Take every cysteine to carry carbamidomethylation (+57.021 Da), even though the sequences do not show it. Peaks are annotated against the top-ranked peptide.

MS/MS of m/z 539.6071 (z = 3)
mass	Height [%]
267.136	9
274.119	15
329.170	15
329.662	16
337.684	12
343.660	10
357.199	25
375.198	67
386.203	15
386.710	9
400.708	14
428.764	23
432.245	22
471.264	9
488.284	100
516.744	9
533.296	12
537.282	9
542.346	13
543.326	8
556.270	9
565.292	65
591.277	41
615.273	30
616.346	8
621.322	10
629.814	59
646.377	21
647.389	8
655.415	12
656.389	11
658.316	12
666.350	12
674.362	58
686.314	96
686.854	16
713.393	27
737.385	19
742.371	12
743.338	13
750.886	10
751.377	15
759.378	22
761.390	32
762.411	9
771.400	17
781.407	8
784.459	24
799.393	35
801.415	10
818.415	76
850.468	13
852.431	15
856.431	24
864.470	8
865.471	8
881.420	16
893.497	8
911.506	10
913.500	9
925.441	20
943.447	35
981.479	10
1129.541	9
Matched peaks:
mz,ion
375.198,y3 +EAR
488.284,y4 +L
674.362,y5 +W
337.684,y5^2
761.390,y6 +S
818.415,y7 +G
615.273,b5
686.314,b6 +A
343.660,b6^2
799.393,b7 +L
943.447,b9 +GS
329.170,y5-NH3^2
400.708,y7-H2O^2
913.500,y8-H2O
925.441,b9-H2O
658.316,a6
771.400,a7
274.119,int SW
Suggested sequence: AEREEALGSWLEAR
Match confidence: firm, 99%
Formula: C69H109N21O24
Theoretical neutral mass: 1615.7954 Da
Mass error: +2.5 ppm
Explained intensity: 47%
Bonds covered: 7 of 13
Organism: Myxococcus xanthus
Order taken from the database: A1-E5, E12-R14

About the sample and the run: organism=Myxococcus xanthus DK 1622. Recorded for this sample: strain: DK1622 background; material: cells. The digest was prepared with trypsin. Instrument: Orbitrap Exploris 480 (fragmentation by HCD).